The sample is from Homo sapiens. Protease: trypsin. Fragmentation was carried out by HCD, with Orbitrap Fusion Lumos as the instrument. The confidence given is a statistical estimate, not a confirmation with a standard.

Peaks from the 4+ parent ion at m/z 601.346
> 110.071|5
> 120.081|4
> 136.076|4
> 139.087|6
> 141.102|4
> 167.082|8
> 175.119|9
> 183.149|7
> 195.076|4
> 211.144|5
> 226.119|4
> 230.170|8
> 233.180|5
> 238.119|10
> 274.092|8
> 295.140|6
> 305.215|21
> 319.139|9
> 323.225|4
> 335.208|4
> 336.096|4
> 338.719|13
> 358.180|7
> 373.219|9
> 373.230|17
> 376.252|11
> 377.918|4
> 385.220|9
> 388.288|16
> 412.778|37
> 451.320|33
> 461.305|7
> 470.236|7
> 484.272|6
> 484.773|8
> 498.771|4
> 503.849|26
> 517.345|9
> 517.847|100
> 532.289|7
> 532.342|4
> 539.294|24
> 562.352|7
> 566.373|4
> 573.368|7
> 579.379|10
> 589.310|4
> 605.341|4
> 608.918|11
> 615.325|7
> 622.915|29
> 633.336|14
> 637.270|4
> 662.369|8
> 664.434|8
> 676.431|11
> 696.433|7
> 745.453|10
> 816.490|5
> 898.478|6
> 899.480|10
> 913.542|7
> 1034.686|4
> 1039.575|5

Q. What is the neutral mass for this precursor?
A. Taking the proton mass 1.00728 off the m/z and then multiplying by 4 gives 2401.355 Da.

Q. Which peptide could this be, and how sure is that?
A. (tmtpro)-SK(tmtpro)PIPIM(ox)PAS(ph)PQK(tmtpro)
Probability: 0.99

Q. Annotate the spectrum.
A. 183.149: int PI-CO, 211.144: int PI, 226.119: int PQ, 305.215: cleaved tag, 336.096: int PAS(ph), 338.719: y3 2+, 358.180: int PIM(ox), 373.230: y4-H3PO4 2+, 412.778: b2 2+, 451.320: y1, 461.305: b3 2+, 517.847: b4 2+, 562.352: y2-NH3, 566.373: b5 2+, 579.379: y2, 622.915: b6 2+, 676.431: y3, 696.433: b7 2+, 745.453: y4-H3PO4, 816.490: y5-H3PO4, 913.542: y6-H3PO4, 1034.686: b4